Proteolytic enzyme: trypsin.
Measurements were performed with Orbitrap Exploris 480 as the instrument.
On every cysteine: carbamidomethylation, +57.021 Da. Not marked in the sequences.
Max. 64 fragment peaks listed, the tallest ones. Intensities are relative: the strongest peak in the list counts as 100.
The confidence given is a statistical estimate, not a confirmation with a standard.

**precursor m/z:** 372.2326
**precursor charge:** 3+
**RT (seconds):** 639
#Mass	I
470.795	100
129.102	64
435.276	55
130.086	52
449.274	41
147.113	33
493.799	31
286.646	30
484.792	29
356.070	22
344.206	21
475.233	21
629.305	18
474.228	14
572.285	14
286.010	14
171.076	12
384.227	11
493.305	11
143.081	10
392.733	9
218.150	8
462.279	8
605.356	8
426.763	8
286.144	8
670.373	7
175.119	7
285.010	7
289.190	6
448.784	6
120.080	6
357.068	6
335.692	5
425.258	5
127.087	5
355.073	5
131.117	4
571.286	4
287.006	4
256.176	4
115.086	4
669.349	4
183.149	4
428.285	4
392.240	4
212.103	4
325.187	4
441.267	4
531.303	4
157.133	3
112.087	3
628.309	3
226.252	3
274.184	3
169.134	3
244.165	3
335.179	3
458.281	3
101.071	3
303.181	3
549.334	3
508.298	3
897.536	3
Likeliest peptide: RVQFRPLAK (0.99)
Modifications: none
Chemical formula: C51H87N17O11
Mass error: -1.0 ppm
Share of listed intensity explained: 36%
Bond coverage: 6 of 8
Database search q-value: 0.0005
Neutral mass: 1113.676 Da
Order not shown by the fragments: R1-V2, Q3-F4
Peak annotations: 101.071 -> immonium Q, 112.087 -> immonium R-NH3, 120.080 -> b2-NH3 2+, 129.102 -> y1-H2O, 130.086 -> y1-NH3, 147.113 -> y1, 218.150 -> y2, 256.176 -> b2, 335.692 -> b5-NH3 2+, 344.206 -> b5 2+, 392.733 -> b6 2+, 428.285 -> y4, 449.274 -> b7 2+, 484.792 -> b8 2+, 531.303 -> b4, 670.373 -> b5-NH3, 897.536 -> b7